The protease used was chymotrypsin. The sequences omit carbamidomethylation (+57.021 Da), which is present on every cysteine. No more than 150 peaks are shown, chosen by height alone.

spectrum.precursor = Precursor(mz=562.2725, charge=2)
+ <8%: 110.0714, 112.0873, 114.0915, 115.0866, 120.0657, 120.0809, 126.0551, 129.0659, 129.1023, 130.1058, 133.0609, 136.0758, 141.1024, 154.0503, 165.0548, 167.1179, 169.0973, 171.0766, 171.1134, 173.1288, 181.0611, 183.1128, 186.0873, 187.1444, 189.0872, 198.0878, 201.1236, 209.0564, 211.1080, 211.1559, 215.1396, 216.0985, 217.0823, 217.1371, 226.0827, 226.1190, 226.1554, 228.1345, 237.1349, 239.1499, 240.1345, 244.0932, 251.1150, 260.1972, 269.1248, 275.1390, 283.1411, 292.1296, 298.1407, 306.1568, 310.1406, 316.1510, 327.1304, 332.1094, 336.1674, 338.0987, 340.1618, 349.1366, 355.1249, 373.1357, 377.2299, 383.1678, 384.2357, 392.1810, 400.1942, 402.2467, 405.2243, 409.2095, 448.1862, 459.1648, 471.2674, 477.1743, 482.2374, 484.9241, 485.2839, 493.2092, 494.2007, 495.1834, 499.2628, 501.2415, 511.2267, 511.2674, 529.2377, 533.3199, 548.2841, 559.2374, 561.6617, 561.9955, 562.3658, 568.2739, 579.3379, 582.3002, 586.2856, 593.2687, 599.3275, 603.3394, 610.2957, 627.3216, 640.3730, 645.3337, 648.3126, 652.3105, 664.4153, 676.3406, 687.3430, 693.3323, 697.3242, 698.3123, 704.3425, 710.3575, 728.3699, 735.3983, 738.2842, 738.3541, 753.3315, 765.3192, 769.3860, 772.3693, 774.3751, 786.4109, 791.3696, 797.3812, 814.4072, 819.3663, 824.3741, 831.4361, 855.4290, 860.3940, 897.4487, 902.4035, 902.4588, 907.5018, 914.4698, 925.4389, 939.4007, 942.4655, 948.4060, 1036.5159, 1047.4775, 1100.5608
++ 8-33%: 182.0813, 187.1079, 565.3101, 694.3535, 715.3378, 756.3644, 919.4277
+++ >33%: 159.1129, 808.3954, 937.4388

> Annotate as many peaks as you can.
182.0813 is y1 +Y | 310.1406 is y2 +Q | 409.2095 is y3 +V | 565.3101 is y4 +R | 694.3535 is y5 +E | 808.3954 is y6 +N | 937.4388 is y7 +E | 1036.5159 is y8 +V | 187.1079 is b2 +SV | 316.1510 is b3 +E | 559.2374 is b5 +NE | 715.3378 is b6 +R | 814.4072 is b7 +V | 942.4655 is b8 +Q | 292.1296 is y2-H2O | 392.1810 is y3-NH3 | 548.2841 is y4-NH3 | 676.3406 is y5-H2O | 791.3696 is y6-NH3 | 919.4277 is y7-H2O | 169.0973 is b2-H2O | 298.1407 is b3-H2O | 697.3242 is b6-H2O | 698.3123 is b6-NH3 | 797.3812 is b7-NH3 | 925.4389 is b8-NH3 | 159.1129 is a2 | 687.3430 is a6 | 786.4109 is a7 | 914.4698 is a8 | 216.0985 is internal-EN-CO | 226.0827 is internal-EN-H2O | 228.1345 is internal-VQ | 244.0932 is internal-EN | 355.1249 is internal-ENE-H2O | 373.1357 is internal-ENE | 384.2357 is internal-RVQ | 400.1942 is internal-NER | 499.2628 is internal-NERV | 529.2377 is internal-ENER | 112.0873 is imm(R-NH3) | 136.0758 is imm(Y)

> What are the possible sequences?
SVENERVQY, 99%